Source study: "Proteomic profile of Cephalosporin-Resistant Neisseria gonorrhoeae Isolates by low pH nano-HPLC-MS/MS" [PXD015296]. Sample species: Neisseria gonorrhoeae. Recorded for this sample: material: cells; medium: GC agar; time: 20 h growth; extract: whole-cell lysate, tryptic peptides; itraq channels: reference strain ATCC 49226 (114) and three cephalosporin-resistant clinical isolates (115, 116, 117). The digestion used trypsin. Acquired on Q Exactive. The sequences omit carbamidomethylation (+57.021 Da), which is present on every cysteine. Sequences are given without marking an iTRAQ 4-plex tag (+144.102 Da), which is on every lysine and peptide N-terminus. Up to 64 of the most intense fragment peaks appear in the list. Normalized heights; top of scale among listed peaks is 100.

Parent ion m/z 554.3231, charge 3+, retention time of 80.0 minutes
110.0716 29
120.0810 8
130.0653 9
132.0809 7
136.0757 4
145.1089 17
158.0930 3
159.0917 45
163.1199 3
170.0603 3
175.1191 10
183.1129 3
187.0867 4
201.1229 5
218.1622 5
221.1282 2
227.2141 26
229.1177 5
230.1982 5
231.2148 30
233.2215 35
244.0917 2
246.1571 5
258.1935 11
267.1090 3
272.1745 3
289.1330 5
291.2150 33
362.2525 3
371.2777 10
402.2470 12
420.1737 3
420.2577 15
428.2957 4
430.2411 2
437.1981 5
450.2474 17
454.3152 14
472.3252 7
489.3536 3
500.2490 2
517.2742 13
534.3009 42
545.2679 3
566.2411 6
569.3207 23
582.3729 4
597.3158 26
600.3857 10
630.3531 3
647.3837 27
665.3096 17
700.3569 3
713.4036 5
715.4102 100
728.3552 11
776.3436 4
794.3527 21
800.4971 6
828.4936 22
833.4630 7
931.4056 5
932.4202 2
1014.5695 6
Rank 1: LLTQDLWLNEK
Confidence: 0.99
Precursor mass error: +2.1 ppm; Share of listed intensity explained: 54%; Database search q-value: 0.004; Species: Neisseria gonorrhoeae; Neutral mass: 1659.947 Da; Peptide ends: one end was not made by the enzyme; Residues the ladder does not order: none
Explained peaks: tag ion 145.1089 | Imm-W 159.0917 | int(DL-CO) 201.1229 | int(DL) 229.1177 | a1 230.1982 | int(QD) 244.0917 | b1 258.1935 | y1 291.2150 | b2 371.2777 | y2-H2O 402.2470 | y2 420.2577 | b3-H2O 454.3152 | b3 472.3252 | y3-NH3 517.2742 | y3 534.3009 | b4-H2O 582.3729 | b4 600.3857 | y4-NH3 630.3531 | y4 647.3837 | b5 715.4102 | a6 800.4971 | b6 828.4936 | y5 833.4630 | b7 1014.5695